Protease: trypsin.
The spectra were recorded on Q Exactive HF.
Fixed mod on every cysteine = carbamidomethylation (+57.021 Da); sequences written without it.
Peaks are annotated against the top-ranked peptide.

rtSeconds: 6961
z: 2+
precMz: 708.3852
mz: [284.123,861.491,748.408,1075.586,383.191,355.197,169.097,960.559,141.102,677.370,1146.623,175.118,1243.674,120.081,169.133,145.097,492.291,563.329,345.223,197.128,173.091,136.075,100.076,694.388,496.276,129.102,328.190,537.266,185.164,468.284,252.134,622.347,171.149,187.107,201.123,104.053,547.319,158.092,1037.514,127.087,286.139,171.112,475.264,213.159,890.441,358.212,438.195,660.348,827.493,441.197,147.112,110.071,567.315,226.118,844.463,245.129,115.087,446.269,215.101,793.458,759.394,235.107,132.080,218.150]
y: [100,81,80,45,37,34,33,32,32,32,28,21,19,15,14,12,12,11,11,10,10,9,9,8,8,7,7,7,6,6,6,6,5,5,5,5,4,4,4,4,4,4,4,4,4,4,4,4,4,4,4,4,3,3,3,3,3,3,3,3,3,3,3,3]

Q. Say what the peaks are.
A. 175.118: y1; 345.223: y3; 492.291: y4; 563.329: y5; 677.370: y6; 748.408: y7; 861.491: y8; 960.559: y9; 1146.623: y11; 1243.674: y12; 622.347: y12++; 173.091: b2; 158.092: y1-NH3; 475.264: y4-NH3; 660.348: y6-NH3; 844.463: y8-NH3; 252.134: b3-H2O; 438.195: b5-H2O; 537.266: b6-H2O; 145.097: a2; 171.112: internal GL; 185.164: internal VL-CO; 213.159: internal VL; 284.123: internal PGE; 286.139: internal GEV; 383.191: internal PGEV; 496.276: internal PGEVL; 567.315: internal PGEVLA; 120.081: Imm-F

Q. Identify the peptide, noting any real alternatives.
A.
1. ATPGEVLANAFGLR (99%)

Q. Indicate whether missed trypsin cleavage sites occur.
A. Count: 0.

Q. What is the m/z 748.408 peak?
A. At m/z 748.408: y7, corresponding to the last 7 residues (ANAFGLR), charge 1+.

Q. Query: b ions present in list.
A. b2.